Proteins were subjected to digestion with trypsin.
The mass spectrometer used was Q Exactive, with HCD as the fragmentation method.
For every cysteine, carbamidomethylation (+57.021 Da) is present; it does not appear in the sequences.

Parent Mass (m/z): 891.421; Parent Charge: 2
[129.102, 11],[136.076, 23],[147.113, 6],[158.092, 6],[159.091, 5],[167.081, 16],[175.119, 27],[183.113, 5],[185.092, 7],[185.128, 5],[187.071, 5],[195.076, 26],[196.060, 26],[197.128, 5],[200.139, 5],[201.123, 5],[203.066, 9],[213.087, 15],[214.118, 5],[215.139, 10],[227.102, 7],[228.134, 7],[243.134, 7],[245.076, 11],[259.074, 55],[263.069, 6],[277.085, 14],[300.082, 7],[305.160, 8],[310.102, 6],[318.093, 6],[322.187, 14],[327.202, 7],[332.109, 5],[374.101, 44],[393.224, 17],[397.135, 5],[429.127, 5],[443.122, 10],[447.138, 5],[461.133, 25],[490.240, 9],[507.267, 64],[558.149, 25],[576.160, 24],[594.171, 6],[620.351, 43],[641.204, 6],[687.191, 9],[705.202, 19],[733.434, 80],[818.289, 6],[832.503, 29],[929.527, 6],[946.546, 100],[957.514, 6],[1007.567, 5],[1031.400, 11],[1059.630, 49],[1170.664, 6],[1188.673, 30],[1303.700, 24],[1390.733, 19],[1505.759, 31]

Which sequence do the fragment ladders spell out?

At charge 2+, a precursor m/z of 891.421 gives a neutral mass of 1780.827 Da.

y fragments, read from the C-terminus, starting with one water and one proton (19.018):
y1 175.119: +156.101 = R
y2 322.187: +147.068 = F
y3 393.224: +71.037 = A
y4 507.267: +114.043 = N
y5 620.351: +113.084 = L/I
y6 733.434: +113.083 = L/I
y7 832.503: +99.069 = V
y8 946.546: +114.043 = N
y9 1059.630: +113.084 = L/I
y10 1188.673: +129.043 = E
y11 1303.700: +115.027 = D
y12 1390.733: +87.033 = S
y13 1505.759: +115.026 = D
From the end of the y ladder to the whole peptide (MH+): 276.08 = a mass that would fit E + M(+15.99)

b ladder (N-terminus first), start = proton (1.007):
b2 277.085: +276.078 = a mass that would fit E + M(+15.99)
b? 594.171: +317.086 = unidentified residues

That gives (276.078 Da)DSDELNVLLNAFR; these steps do not settle the rest. Mass does not tell L from I, so L stands for either.

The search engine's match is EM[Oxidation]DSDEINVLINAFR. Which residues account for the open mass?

The gap of 276.078 is EM[Oxidation], calculated 276.078.
Calculated mass 1780.830 Da; observed 1780.827 Da.

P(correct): 99%
Interpreted peaks:
ion	m/z
y1-NH3	158.092
y1	175.119
int. IN-CO	200.139
int. DS	203.066
b2-CH4SO	213.087
int. NV	214.118
int. EI-CO	215.139
int. IN	228.134
int. EI	243.134
int. DE	245.076
b2-H2O	259.074
int. M[Oxidation]D	263.069
b2	277.085
int. DSD-H2O	300.082
y2-NH3	305.160
int. DSD	318.093
y2	322.187
int. INV	327.202
int. SDE	332.109
b3-H2O	374.101
y3	393.224
int. DSDE	447.138
b4-H2O	461.133
y4-NH3	490.240
y4	507.267
b5-H2O	576.160
b5	594.171
y5	620.351
b6-H2O	705.202
y6	733.434
b7-H2O	818.289
y7	832.503
y8-NH3	929.527
y8	946.546
b9-H2O	1031.400
y9	1059.630
y10-H2O	1170.664
y10	1188.673
y11	1303.700
y12	1390.733
y13	1505.759